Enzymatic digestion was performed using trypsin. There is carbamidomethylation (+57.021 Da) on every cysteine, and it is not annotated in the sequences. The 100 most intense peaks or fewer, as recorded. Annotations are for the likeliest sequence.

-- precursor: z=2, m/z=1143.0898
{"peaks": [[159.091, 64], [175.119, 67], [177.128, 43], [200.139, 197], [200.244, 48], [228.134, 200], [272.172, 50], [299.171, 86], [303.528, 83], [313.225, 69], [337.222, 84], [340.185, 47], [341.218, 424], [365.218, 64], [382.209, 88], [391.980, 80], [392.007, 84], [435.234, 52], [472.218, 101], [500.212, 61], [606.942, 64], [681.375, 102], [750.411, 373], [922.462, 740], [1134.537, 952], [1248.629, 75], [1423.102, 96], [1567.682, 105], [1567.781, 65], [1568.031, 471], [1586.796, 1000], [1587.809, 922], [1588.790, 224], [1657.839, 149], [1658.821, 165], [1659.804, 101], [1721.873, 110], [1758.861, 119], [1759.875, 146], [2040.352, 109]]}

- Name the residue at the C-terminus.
  Arginine, R.

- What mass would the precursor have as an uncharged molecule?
  In daltons, 2284.165, from (m/z − 1.00728) × 2.

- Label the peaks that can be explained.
  175.119: y1 +R
272.172: y2 +P
435.234: y3 +Y
750.411: y6 +TTI
922.462: y8 +GD
1134.537: y10 +PD
1586.796: y14
1657.839: y15 +A
228.134: b2 +NL
341.218: b3 +L
681.375: b6-H2O
200.139: a2
313.225: a3
340.185: int(PEL)
159.091: Imm-W
1587.809: y14 isotope

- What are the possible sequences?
  1. NLLWTAPELLPDGDTTIYPR (99%)